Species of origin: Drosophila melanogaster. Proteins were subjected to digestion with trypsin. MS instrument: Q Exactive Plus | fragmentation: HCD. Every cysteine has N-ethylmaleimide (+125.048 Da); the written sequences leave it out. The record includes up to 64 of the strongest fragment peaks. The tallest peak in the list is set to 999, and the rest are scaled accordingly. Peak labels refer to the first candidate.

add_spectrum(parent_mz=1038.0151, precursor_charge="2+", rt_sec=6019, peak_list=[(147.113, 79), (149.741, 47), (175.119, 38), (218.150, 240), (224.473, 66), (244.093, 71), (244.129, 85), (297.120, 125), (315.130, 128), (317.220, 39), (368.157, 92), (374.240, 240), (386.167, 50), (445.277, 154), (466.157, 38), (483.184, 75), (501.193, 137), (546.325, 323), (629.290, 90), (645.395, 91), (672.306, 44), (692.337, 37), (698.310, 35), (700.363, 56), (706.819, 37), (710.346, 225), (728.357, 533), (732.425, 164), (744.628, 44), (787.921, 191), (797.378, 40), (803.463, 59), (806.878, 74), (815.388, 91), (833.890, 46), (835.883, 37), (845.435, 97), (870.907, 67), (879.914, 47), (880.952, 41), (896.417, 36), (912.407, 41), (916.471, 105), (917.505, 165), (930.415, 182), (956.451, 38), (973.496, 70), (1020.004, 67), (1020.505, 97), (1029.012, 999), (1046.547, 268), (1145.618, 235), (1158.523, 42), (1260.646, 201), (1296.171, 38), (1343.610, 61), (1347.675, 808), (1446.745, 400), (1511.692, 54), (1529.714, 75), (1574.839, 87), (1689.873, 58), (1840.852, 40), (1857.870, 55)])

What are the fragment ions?
| m/z | ion |
|---|---|
| 147.113 | y1+ +K |
| 218.150 | y2+ +A |
| 317.220 | y3+ +V |
| 374.240 | y4+ +G |
| 445.277 | y5+ +A |
| 546.325 | y6+ +T |
| 645.395 | y7+ +V |
| 732.425 | y8+ +S |
| 803.463 | y9+ +A |
| 917.505 | y10+ +N |
| 1046.547 | y11+ +E |
| 1145.618 | y12+ +V |
| 1260.646 | y13+ +D |
| 1347.675 | y14+ +S |
| 1446.745 | y15+ +V |
| 1574.839 | y16+ +K |
| 787.921 | y16++ |
| 1689.873 | y17+ +D |
| 845.435 | y17++ |
| 880.952 | y18++ +A |
| 916.471 | y19++ +A |
| 973.496 | y20++ +N |
| 244.093 | b2+ +EN |
| 315.130 | b3+ +A |
| 386.167 | b4+ +A |
| 501.193 | b5+ +D |
| 629.290 | b6+ +K |
| 728.357 | b7+ +V |
| 815.388 | b8+ +S |
| 930.415 | b9+ +D |
| 1158.523 | b11+ +VE |
| 1343.610 | b13+ +NA |
| 672.306 | b13++ |
| 1529.714 | b15+ +SV |
| 879.914 | b18++ +TAG |
| 1857.870 | b19+ +V |
| 297.120 | b3-H2O+ |
| 368.157 | b4-H2O+ |
| 483.184 | b5-H2O+ |
| 710.346 | b7-H2O+ |
| 797.378 | b8-H2O+ |
| 912.407 | b9-H2O+ |
| 706.819 | b14-H2O++ |
| 1511.692 | b15-H2O+ |
| 806.878 | b16-H2O++ |
| 870.907 | b18-H2O++ |
| 1840.852 | b19-NH3+ |
| 956.451 | b20-NH3++ |
| 700.363 | a7+ |
| 1029.012 | precursor-H2O++ |
| 244.129 | int(DK) |

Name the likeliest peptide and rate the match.
ENAADKVSDVENASVTAGVAK - almost certain, 99%

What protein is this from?
Protein DEK (Dek, Q8T0D3), residues 19 to 39.

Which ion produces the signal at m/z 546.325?
The identity of the m/z 546.325 peak is y6+: the last 6 residues (TAGVAK), charge 1+.

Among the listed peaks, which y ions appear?
y1, y2, y3, y4, y5, y6, y7, y8, y9, y10, y11, y12, y13, y14, y15, y16, y17, y18, y19 and y20.

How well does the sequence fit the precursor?
The error is -1.1 ppm relative to the theoretical m/z of 1038.0162.